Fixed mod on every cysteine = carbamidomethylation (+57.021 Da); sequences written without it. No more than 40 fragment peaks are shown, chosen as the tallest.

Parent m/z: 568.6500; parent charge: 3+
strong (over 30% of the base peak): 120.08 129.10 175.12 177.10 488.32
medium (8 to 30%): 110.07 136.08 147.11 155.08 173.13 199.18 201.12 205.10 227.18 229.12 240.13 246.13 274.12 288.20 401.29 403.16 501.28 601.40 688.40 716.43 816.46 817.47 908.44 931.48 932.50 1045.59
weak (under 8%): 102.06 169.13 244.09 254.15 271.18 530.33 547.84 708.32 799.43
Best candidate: KCLEKLDTDISLIR
Probability: 0.99
Next best: nothing close
Theoretical neutral mass: 1702.9288 Da
Precursor mass error: -0.3 ppm
Matched intensity: 33%
Neutral mass: 1702.928 Da
Order not fixed by the main ion series: K1-K5
Fragment assignments: 175.12 -> y1 | 488.32 -> y4 | 932.50 -> y8 | 601.40 -> y5 | 817.47 -> y7 | 716.43 -> y6 | 401.29 -> y3 | 1045.59 -> y9 | 288.20 -> y2 | 403.16 -> CLE internal | 271.18 -> y2-NH3 | 102.06 -> imm. E

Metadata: Organism: Homo sapiens. Primary PBMCs stimulated and dexamethasone-treated; nuclear proteins extracted and fractionated into four fractions; shotgun LC-MS/MS on a Q Exactive. Conditions of this sample: material: peripheral blood mononuclear cells; treatment: inflammatory stimulation plus dexamethasone; extract: nuclear proteins; method: Q Exactive LC-MS/MS. The digestion used trypsin. For these spectra the fragmentation method was HCD.